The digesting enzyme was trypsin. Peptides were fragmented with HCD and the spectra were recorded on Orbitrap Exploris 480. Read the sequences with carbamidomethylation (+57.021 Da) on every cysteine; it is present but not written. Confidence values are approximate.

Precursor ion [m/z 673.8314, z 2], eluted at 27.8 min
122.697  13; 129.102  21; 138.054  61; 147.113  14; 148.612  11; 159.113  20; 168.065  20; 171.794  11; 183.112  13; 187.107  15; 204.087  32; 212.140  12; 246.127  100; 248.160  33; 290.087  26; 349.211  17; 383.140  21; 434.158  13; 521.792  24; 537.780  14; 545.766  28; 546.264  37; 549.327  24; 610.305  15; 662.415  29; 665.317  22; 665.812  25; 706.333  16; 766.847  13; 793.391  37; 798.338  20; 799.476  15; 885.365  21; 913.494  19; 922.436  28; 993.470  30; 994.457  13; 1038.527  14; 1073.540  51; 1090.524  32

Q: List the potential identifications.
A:
- CICNHLSLTTK (0.99)

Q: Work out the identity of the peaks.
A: 129.10: y(1)-H2O, 147.11: y(1), 246.13: a(2), 248.16: y(2), 349.21: y(3), 434.16: b(3), 549.33: y(5), 662.42: y(6), 665.32: precursor-NH3++, 665.81: precursor-NH3++ isotope, 798.34: b(6), 799.48: y(7), 885.37: b(7), 913.49: y(8), 1073.54: y(9)